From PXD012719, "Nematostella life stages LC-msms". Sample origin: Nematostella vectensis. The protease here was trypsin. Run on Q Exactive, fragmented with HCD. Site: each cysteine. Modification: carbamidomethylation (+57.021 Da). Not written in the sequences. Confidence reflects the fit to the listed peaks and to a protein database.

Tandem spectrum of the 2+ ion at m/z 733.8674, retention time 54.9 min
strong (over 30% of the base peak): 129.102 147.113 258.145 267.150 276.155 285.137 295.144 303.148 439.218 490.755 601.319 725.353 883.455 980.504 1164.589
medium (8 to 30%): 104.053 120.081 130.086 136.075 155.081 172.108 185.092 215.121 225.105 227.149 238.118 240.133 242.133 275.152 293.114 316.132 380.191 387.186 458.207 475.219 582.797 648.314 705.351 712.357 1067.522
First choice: [Carbamyl]-KMPSPPGQPVEEK
Probability: 90%
Close rivals: nothing close
Modified residues: carbamylation on the N-terminus; Formula: C63H103N17O21S; Calculated monoisotopic mass: 1465.7235 Da; Error: -2.2 ppm; Intensity explained: 68%; Bond coverage: 7 of 12; Source protein: Uncharacterized protein (NEMVEDRAFT_v1g243056, A7S5T0); Location: 151-163; Organism: Nematostella vectensis; Precursor neutral mass: 1465.720 Da; Order taken from the database: P3-S4, P6-Q8, P9-E11
Assigned peaks: 104.053 = M immonium | 129.102 = y1-18 | 130.086 = y1-17 | 147.113 = y1 | 155.081 = internal PG | 172.108 = b1 | 185.092 = internal PS | 258.145 = y2-18 | 275.152 = a2 | 276.155 = y2 | 285.137 = b2-18 | 303.148 = b2 | 316.132 = internal MPS | 380.191 = internal PPGQ | 387.186 = y3-18 | 490.755 = y9(2+) | 582.797 = y11(2+) | 601.319 = y5 | 648.314 = y12(2+) | 712.357 = y6-17 | 725.353 = p-17(2+) | 883.455 = y8 | 980.504 = y9 | 1164.589 = y11